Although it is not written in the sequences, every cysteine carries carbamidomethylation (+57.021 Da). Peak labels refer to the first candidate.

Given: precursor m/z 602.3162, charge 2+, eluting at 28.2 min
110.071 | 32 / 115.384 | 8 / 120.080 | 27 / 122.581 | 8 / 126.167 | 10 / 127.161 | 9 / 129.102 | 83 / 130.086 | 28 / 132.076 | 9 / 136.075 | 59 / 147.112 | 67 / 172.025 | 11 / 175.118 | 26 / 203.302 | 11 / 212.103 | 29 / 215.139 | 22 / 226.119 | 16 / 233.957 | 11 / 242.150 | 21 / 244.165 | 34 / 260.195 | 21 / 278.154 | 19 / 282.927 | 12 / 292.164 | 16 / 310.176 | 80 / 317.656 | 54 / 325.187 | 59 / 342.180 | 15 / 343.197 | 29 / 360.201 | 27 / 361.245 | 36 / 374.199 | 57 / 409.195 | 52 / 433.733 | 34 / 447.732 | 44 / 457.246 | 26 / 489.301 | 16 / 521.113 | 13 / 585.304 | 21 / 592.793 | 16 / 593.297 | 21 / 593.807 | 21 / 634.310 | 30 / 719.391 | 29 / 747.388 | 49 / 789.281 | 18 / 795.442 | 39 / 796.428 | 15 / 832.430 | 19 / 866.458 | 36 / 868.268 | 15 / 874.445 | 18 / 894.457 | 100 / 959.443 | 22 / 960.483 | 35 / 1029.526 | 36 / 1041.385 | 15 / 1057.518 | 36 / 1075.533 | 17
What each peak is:
Imm-H	110.071
Imm-F	120.080
y1-H2O	129.102
y1-NH3	130.086
Imm-Y	136.075
y1	147.112
int PQ	226.119
int QL	242.150
y2-H2O	292.164
y2	310.176
b5^2	317.656
b6^2	374.199
b3	409.195
b7^2	447.732
y3	457.246
precursor-NH3^2	593.807
b5	634.310
a6	719.391
b6	747.388
y6	795.442
a7	866.458
b7	894.457
a8	1029.526
b8	1057.518
Peptide call: HRDPQLFYK
Est. probability: 0.99
Mods: none | Monoisotopic mass: 1202.6196 Da | Precursor mass error: -1.5 ppm | Matched intensity: 60% | Bonds covered: 5 of 8 | From protein: Vacuolar protein sorting-associated protein 18 homolog (VPS18, Q9P253) | Residues: 589-597 | Organism: Homo sapiens | Observed mass: 1202.618 Da | Residues the ladder does not order: H1-D3, P4-Q5

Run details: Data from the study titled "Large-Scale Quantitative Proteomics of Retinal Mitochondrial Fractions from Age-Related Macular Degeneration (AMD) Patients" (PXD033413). Material from Homo sapiens was analysed. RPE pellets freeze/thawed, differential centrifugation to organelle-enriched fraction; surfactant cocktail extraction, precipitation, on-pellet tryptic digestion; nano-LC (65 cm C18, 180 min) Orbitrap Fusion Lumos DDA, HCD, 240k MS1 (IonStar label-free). Sample details: material: retinal pigment epithelium, organelle-enriched fraction; clinical group: no AMD (Minnesota Grading System stage 1). Digestion enzyme: trypsin. The instrument in this experiment was Orbitrap Fusion Lumos.